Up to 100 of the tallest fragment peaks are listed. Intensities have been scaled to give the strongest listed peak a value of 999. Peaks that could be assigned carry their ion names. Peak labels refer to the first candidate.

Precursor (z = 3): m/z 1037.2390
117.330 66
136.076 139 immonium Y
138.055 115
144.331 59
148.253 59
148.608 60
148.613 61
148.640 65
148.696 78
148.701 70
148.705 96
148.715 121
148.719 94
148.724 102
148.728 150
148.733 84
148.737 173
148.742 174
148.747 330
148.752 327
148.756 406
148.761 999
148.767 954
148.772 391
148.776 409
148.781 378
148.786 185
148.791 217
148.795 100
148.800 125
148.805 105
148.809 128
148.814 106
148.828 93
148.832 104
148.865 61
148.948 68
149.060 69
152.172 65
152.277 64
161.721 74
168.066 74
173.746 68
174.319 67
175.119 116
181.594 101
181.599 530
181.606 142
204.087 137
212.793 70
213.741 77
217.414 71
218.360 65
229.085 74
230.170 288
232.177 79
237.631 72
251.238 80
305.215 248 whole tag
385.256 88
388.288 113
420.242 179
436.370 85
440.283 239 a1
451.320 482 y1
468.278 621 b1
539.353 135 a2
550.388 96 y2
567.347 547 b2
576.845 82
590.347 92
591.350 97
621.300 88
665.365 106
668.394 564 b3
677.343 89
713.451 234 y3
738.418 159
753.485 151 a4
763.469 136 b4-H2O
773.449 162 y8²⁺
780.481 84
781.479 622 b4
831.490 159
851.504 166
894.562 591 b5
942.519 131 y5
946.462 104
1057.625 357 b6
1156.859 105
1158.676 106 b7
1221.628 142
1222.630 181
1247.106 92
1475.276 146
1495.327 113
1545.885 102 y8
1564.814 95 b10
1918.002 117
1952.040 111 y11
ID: [TMTpro]-YVTLIYTNYENGK[TMTpro]NDYVK[TMTpro]
Chance of being right: 99%
Runners-up: nothing close
PTMs: a TMTpro tag on the N-terminus, a TMTpro tag on K13 and a TMTpro tag on K18
Elemental formula: C125[13C]21H224N26[15N]6O41
Calculated mass: 3108.6953 Da
Error: -0.1 ppm
Cleavages seen: 12 of 17
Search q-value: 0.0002
Organism: Mus musculus
Order not shown by the fragments: N8-E10, N11-K13, N14-D15

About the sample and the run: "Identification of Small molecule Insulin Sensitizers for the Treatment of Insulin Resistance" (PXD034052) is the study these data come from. Organism: Mus musculus. Sample conditions: multiplex: pooled TMTpro-16plex channels of mixed experimental conditions. Proteolytic enzyme: trypsin. Fragmentation: HCD; instrument: Orbitrap Eclipse.